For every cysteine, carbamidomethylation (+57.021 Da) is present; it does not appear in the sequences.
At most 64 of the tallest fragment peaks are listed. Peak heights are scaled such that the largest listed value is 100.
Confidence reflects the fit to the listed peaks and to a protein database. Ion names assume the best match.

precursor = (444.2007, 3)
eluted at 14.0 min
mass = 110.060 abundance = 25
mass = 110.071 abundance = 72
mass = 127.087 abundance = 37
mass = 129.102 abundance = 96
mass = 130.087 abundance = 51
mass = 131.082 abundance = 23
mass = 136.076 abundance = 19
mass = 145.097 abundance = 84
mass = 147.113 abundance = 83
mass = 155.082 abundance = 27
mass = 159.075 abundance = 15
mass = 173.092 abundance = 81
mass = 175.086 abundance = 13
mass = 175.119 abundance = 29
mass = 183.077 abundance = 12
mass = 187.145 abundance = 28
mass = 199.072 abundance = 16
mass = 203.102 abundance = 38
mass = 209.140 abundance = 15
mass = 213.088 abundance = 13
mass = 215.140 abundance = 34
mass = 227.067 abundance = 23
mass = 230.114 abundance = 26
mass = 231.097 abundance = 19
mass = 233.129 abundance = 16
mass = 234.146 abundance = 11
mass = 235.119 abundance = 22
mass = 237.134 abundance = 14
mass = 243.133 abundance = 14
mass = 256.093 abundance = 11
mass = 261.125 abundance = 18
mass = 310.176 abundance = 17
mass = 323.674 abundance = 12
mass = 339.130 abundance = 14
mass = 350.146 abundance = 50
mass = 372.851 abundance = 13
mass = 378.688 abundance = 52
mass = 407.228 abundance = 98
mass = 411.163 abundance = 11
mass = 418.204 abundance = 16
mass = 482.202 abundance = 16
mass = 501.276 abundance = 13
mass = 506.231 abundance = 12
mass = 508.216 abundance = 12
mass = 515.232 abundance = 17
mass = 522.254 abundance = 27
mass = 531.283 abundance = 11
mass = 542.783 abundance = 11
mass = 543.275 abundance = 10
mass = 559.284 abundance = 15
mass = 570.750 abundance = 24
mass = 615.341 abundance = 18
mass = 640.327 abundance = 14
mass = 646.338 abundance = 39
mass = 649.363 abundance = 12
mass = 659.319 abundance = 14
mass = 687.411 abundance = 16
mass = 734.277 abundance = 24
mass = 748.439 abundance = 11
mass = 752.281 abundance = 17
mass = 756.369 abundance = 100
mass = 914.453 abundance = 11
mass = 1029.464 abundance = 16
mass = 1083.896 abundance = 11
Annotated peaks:
imm. H 110.071
y1-H2O 129.102
y1-NH3 130.087
internal-GT-CO 131.082
imm. Y 136.076
a2 145.097
y1 147.113
b2-H2O 155.082
internal-GT 159.075
b2 173.092
internal-TE-CO 203.102
internal-DP 213.088
internal-TE 231.097
internal-PY-CO 233.129
internal-PH 235.119
internal-PY 261.125
y2 310.176
internal-PHD 350.146
y6 2+ 378.688
y3 407.228
y9-H2O 2+ 506.231
y9 2+ 515.232
y4 522.254
y10-H2O 2+ 570.750
y5 659.319
y6 756.369
y9 1029.464
Candidate sequences:
#1 ATEDGTPHDPYK (99%)
PTMs: none; Elemental formula: C57H83N15O22; Calculated mass: 1329.5837 Da; Error: -2.6 ppm; Intensity explained: 63%; Bond coverage: 8 of 11; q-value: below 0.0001; Protein match: Oxysterol-binding protein 1 (Osbp, Q3B7Z2); Protein's organism: Mus musculus; Observed mass: 1329.580 Da; Residues whose order the peaks leave open: A1-T2, D4-T6

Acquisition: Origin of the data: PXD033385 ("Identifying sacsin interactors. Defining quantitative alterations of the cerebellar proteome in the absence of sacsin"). Species in the dataset: Homo sapiens and Mus musculus. Sample details: strain: C57BL/6; material: cerebellum; genotype: Sacs knockout; extract: whole tissue lysate (8 M urea); method: Orbitrap Exploris 480. The protease used was trypsin. Tandem mass spectra were obtained by HCD.